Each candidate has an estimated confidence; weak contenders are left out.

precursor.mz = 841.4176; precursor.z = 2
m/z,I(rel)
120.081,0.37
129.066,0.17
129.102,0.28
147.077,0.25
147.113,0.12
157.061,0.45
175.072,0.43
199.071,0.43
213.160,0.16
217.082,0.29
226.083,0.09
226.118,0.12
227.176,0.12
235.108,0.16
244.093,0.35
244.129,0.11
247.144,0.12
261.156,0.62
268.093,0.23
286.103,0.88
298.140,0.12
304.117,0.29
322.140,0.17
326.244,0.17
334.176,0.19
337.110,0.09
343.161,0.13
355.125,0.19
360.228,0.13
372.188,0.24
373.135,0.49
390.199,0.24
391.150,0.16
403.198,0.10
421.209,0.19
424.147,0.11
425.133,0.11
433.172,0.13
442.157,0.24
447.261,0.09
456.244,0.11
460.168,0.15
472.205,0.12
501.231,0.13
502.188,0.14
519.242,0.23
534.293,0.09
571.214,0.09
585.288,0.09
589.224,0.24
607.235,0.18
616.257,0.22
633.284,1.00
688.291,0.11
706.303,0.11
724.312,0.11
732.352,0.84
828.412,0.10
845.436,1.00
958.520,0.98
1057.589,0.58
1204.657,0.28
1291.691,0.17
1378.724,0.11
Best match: SSESSFVILVNEENK
Confidence in the match: 0.99
Other possibilities: -
PTMs: none; Error: +0.0 ppm; Intensity explained: 86%; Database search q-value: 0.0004; Neutral mass: 1680.821 Da
Peak annotations: {"y5": 633.284, "y7": 845.436, "y8": 958.520, "b3-H2O": 286.103, "y6": 732.352, "y2": 261.156, "y9": 1057.589, "b4-H2O": 373.135, "b2-H2O": 157.061, "internal SE-H2O": 199.071, "b2": 175.072, "imm(F)": 120.081, "internal NE": 244.093, "internal SE": 217.082, "b3": 304.117, "y10": 1204.657, "y1-H2O": 129.102, "a2": 147.077, "y3": 390.199, "y3-H2O": 372.188, "y4": 519.242, "y5-NH3": 616.257, "internal SFV": 334.176, "internal SSFV": 421.209, "b6-H2O": 607.235, "internal VIL": 326.244, "internal SSF": 322.140, "y11": 1291.691, "b4": 391.150, "internal SF": 235.108, "internal VI": 213.160, "b5-H2O": 460.168, "internal VNE": 343.161, "y4-H2O": 501.231, "internal FVI": 360.228, "internal IL": 227.176, "y1": 147.113, "internal VNEE": 472.205, "internal FV": 247.144, "y12": 1378.724, "b7-H2O": 706.303, "internal LVNE": 456.244, "y2-NH3": 244.129, "b7": 724.312, "y7-NH3": 828.412, "internal NE-H2O": 226.083, "internal SFVI": 447.261}

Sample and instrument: The study's record names Spodoptera frugiperda and Trichoplusia ni. Sample conditions: strain: Sf21; material: cells; extract: tryptic peptides, high pH reversed-phase prefractionated; method: MaxQuant Andromeda peak list, HCD FTMS. Protease: trypsin. Multiply charged fragments may be listed at their singly charged m/z, since the data were charge-deconvoluted.